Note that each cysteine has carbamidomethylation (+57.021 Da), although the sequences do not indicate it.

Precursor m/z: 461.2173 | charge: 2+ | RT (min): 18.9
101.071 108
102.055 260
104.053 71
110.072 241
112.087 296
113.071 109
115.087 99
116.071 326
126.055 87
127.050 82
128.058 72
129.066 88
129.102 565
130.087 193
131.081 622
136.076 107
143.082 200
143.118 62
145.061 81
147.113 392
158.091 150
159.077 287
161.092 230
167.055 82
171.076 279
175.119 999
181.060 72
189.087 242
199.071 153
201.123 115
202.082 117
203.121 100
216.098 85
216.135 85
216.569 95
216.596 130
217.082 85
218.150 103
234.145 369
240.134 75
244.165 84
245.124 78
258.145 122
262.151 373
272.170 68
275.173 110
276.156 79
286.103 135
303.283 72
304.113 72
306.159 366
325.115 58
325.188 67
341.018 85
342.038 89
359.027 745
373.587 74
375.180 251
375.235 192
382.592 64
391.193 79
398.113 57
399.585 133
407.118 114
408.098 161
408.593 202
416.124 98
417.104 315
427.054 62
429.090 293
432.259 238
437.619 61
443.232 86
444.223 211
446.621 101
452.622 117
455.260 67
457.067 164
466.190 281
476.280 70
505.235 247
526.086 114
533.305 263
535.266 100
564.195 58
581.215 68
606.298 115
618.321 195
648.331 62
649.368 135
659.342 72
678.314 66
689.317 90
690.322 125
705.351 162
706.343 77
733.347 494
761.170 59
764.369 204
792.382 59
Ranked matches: {"ESGN(+0.98)GTLSR": "99%"}
Modified residues: deamidation on N4 | Elemental formula: C35H60N12O17 | Precursor error: +0.1 ppm | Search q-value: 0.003 | Order not shown by the fragments: none
Explained peaks: {"175.119": "y1", "262.151": "y2", "375.235": "y3", "476.280": "y4", "533.305": "y5", "648.331": "y6", "705.351": "y7", "792.382": "y8", "217.082": "b2", "158.091": "y1-NH3", "245.124": "y2-NH3", "199.071": "b2-H2O", "102.055": "a1", "189.087": "a2", "112.087": "imm R-NH3"}
Likely co-fragmented peptide: STDLNESR (2+), giving b3 304.113, y3 391.193, y4 505.235, y5 618.321, y6 733.347

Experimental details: Biological source: Homo sapiens. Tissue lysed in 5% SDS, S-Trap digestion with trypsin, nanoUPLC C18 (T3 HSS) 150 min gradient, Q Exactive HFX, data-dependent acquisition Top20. The sample: material: brain tissue; clinical group: idiopathic Parkinson's disease. Protease: trypsin. How were the ions fragmented? By HCD.